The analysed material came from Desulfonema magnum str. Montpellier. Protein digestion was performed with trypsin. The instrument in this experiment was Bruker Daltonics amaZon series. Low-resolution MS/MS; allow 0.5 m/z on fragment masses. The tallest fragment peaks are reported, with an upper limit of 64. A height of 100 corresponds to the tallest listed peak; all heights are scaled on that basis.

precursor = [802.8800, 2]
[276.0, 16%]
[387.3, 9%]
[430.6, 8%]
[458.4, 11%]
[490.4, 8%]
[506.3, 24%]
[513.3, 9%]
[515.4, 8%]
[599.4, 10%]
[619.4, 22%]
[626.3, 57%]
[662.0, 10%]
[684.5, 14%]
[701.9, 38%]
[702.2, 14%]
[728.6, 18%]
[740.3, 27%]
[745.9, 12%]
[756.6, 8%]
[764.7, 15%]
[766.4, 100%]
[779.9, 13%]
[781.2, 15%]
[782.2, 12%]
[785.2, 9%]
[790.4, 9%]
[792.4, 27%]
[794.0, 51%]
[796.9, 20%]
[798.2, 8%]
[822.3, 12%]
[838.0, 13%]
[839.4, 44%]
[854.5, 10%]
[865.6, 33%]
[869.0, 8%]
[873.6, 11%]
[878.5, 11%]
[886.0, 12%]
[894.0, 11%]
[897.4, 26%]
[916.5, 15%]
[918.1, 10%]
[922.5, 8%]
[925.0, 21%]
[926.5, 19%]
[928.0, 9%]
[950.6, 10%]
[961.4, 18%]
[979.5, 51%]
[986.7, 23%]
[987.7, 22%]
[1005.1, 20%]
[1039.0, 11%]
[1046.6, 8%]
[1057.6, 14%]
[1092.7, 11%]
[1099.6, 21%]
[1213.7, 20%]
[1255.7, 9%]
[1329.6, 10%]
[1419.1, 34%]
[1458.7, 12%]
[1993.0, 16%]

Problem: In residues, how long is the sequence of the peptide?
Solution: It has 13 residues.

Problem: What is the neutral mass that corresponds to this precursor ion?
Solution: Using (m/z − 1.00728) × 2, the mass is 1603.745 Da.

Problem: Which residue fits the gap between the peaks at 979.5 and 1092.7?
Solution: Observed 113.2, residue mass 113.1, matched to leucine or isoleucine (L/I).

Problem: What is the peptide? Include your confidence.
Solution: {"SDFYINVFLDDEK": "very strong"}

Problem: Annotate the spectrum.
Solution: 490.4 y8++ | 506.3 y4+ | 513.3 b4+ | 619.4 y5+ | 626.3 b5+ | 701.9 y11++ | 740.3 b6+ | 766.4 y6+ | 794.0 parent-H2O++ | 839.4 b7+ | 865.6 y7+ | 961.4 y8-H2O+ | 979.5 y8+ | 986.7 b8+ | 1092.7 y9+ | 1099.6 b9+ | 1255.7 y10+ | 1329.6 b11+ | 1458.7 b12+